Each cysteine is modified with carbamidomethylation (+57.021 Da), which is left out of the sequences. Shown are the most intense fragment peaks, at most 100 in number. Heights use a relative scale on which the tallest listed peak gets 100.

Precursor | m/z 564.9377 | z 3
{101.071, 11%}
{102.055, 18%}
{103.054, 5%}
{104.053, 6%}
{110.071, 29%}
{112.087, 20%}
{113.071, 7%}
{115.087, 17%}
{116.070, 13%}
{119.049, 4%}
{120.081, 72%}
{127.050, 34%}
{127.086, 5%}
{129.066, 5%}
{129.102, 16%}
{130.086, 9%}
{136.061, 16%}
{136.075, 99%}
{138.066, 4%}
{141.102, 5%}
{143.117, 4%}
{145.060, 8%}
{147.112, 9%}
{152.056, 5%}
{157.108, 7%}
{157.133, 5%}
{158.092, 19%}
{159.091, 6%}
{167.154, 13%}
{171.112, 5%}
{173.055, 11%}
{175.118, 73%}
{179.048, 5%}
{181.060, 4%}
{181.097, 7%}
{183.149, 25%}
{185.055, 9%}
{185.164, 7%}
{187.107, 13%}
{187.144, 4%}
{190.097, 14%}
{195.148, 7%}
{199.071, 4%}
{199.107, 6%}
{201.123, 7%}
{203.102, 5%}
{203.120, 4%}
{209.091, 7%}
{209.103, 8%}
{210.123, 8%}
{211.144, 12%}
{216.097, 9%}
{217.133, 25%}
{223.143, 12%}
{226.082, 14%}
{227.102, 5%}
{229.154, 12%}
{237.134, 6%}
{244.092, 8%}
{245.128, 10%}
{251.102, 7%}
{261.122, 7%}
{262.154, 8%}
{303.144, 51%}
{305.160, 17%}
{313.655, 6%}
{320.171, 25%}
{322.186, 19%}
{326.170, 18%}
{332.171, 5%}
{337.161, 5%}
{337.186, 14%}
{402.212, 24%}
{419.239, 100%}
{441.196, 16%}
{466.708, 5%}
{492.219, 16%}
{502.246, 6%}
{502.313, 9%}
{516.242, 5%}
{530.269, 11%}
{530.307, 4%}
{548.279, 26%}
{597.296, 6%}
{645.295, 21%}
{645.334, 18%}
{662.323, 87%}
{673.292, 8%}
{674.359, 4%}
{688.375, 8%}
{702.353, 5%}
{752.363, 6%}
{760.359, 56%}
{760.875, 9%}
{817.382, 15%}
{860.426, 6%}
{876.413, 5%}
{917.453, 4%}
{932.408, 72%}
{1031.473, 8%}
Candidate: GDYRPLDDVNEPFR 0.99
Mass error: +0.5 ppm; Explained intensity: 62%; Backbone bonds with an ion: 10 of 13; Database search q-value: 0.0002
Assignments: 102.055 = imm E; 112.087 = imm R-NH3; 120.081 = imm F; 136.075 = imm Y; 145.060 = a(2); 157.108 = y(1)-H2O; 158.092 = y(1)-NH3; 173.055 = b(2); 175.118 = y(1); 183.149 = internal PL-CO; 199.107 = internal EP-CO; 209.091 = internal EP-H2O; 210.123 = y(3)++; 211.144 = internal PL; 216.097 = internal NE-CO; 217.133 = internal PF-CO; 226.082 = internal NE-H2O; 227.102 = internal EP; 244.092 = internal NE; 245.128 = internal PF; 305.160 = y(2)-NH3; 320.171 = internal YR; 322.186 = y(2); 326.170 = internal PLD; 402.212 = y(3)-NH3; 419.239 = y(3); 441.196 = internal PLDD; 466.708 = b(8)++; 492.219 = b(4); 516.242 = b(9)++; 530.269 = y(4)-H2O; 530.307 = internal YRPL; 548.279 = y(4); 645.295 = y(5)-NH3; 662.323 = y(5); 674.359 = a(6); 702.353 = b(6); 752.363 = y(12)-NH3++; 760.875 = y(12)++; 817.382 = b(7); 876.413 = y(7); 932.408 = b(8); 1031.473 = b(9)

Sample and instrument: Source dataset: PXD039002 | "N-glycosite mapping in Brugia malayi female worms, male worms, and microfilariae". The sample was taken from Brugia malayi. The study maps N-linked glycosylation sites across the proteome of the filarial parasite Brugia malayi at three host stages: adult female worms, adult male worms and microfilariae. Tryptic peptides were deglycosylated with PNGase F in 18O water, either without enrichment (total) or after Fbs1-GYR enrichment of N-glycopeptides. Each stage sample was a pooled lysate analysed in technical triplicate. Sample conditions: material: microfilariae; time: microfilariae; treatment: PNGase F deglycosylation in 18O water; extract: total tryptic peptides (no enrichment). The sample was digested using trypsin. Fragment spectra were generated by HCD and measured on Q Exactive.